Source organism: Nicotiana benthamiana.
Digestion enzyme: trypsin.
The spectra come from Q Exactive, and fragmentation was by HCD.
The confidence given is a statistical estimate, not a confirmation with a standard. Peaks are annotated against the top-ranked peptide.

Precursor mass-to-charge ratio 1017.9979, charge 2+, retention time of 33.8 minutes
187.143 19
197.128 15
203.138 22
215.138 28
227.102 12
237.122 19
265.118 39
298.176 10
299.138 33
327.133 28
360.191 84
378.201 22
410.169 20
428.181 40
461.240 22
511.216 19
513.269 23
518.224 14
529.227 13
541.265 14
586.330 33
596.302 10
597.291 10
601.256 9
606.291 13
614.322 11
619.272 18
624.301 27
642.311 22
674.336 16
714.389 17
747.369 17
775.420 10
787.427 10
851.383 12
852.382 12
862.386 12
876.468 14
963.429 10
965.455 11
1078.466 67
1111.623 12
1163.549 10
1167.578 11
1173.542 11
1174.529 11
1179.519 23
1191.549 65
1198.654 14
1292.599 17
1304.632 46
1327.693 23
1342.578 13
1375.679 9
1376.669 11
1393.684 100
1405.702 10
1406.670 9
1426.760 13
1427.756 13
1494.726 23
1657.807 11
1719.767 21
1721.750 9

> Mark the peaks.
1393.684 = y12; 360.191 = b3-H2O; 428.181 = internal TYY; 215.138 = b2; 624.301 = b5-H2O; 513.269 = a4; 1494.726 = y13; 378.201 = b3; 203.138 = y2; 642.311 = b5; 1719.767 = b14; 410.169 = internal TYY-H2O; 187.143 = a2; 619.272 = internal PEYQT; 747.369 = internal PEYQTK; 197.128 = b2-H2O; 518.224 = internal PEYQ; 541.265 = b4; 876.468 = y8; 529.227 = internal TYYT; 851.383 = b14-H2O 2+; 1657.807 = y14; 1167.578 = y10; 775.420 = y7; 1375.679 = y12-H2O

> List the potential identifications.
{"LTYYTPEYQTKDTDILA": "99%"}

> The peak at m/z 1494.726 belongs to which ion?
The peak at m/z 1494.726 comes from y13, that is, the last 13 residues (TPEYQTKDTDILA), charge 1+.

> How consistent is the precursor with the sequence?
The m/z should be 1017.9990 in theory, so the error is -1.0 ppm.

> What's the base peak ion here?
Peak m/z 1393.684 -> y12: the last 12 residues (PEYQTKDTDILA), charge 1+.

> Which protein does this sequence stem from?
Ribulose bisphosphate carboxylase large chain (rbcL, Q3C1J4, Nicotiana sylvestris), residues 22 to 38; it is shared, with other genes numbering 1.